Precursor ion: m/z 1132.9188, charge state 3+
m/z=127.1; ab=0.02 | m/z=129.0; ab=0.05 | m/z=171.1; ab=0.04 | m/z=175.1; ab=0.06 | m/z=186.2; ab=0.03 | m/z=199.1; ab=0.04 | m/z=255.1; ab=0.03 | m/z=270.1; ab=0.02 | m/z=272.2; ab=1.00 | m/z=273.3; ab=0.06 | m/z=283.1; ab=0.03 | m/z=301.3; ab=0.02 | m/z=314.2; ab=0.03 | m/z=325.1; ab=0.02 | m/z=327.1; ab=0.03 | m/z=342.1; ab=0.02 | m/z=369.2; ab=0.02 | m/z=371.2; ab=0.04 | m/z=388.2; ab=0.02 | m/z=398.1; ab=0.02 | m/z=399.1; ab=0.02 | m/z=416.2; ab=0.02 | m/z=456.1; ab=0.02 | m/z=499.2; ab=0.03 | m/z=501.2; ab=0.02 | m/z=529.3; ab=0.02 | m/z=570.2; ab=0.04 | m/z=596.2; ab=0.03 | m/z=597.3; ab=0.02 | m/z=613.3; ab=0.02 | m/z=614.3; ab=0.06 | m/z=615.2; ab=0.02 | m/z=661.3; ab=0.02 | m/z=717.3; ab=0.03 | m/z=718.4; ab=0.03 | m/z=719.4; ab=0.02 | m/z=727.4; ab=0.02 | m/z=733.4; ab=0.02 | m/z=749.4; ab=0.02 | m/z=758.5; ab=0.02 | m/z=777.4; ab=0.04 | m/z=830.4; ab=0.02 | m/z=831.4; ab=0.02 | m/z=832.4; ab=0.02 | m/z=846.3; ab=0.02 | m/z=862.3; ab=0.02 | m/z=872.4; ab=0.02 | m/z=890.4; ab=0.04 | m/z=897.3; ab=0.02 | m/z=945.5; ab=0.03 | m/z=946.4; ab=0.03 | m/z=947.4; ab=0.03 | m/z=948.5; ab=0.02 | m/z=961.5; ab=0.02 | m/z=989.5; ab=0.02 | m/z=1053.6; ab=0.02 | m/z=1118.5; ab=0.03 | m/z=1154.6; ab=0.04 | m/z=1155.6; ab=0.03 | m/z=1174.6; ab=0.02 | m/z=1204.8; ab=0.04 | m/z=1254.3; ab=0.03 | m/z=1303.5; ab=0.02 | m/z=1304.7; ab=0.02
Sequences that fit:
1. [+26.0157]-TADGKDYLVVATTRPETILGDTGVAVNPEDPR | toss-up, 45%
2. [+26.0157]-TADGKDYLVVATTRPETLLGDTGVAVNPEDPR | toss-up, 45%
These differ only by I and L, which have the same mass.
Measured neutral mass: 3395.735 Da
Peak assignments, taking the likeliest candidate: 175.1 y1; 272.2 y2; 613.3 y5; 727.4 y6; 897.3 y8; 1053.6 y10; 1154.6 y11; 1204.8 y23^2+; 1254.3 y24^2+; 199.1 b2; 314.2 b3; 371.2 b4; 614.3 b6; 777.4 b7; 890.4 b8; 989.5 b9; 255.1 y2-NH3; 369.2 y3-H2O; 171.1 a2; 615.2 b6 M+1; 1155.6 y11 M+1

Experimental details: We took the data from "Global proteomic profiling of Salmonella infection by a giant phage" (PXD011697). Sample: Salmonella phage SPN3US. Sample conditions: material: cells; medium: M9CA medium with glucose. Proteolysis: trypsin. The mass spectrometer was Orbitrap Fusion Lumos. Expect fragment mass errors of up to 0.5 m/z.